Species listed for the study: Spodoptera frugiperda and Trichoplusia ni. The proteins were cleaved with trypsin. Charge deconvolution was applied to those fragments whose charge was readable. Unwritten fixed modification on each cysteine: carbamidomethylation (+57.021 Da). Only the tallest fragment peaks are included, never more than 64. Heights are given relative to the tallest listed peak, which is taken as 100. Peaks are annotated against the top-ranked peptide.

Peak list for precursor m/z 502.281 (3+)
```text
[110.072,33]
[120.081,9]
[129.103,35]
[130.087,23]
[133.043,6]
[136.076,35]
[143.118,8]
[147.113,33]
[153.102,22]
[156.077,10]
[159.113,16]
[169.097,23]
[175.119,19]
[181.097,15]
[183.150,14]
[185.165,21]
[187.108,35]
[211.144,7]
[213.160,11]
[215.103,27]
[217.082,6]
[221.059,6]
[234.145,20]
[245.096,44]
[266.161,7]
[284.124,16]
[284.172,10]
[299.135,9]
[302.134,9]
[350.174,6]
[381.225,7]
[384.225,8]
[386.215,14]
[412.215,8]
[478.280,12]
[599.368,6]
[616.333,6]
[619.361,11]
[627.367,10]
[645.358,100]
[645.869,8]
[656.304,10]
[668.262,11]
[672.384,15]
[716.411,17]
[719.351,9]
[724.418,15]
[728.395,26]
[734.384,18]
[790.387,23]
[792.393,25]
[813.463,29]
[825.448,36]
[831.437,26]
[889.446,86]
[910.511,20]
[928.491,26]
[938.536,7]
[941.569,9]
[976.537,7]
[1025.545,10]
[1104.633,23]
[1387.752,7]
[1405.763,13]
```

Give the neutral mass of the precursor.
First m/z − 1.00728, then × 3: 1503.821 Da.

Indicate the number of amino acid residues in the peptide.
A total of 13 residues.

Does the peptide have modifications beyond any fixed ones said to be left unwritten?
No modifications to list.

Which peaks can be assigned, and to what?
y1 +K at 147.113 | y2 +H at 284.172 | y3 +P at 381.225 | y4 +P at 478.280 | y6 +PP at 672.384 | y8 +LR at 941.569 | y9 +Y at 1104.633 | y11++ +SV at 645.869 | y12 +D at 1405.763 | b2 +VD at 215.103 | b3 +S at 302.134 | y1-H2O at 129.103 | y1-NH3 at 130.087 | y2-H2O at 266.161 | y12-H2O at 1387.752 | b3-H2O at 284.124 | a2 at 187.108 | int SVY at 350.174 | imm H at 110.072 | imm Y at 136.076

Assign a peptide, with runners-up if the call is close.
VDSVYLRPPPPHK (almost certain, 99%)

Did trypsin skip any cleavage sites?
Count: 0.

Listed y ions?
y1, y2, y3, y4, y6, y8, y9, y11 and y12.

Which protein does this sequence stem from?
Uncharacterized protein LOC118263676 isoform X1 (LOC118263676, A0A9R0CWN1, Spodoptera frugiperda), residues 144 to 156; number of other genes with the same peptide: 1.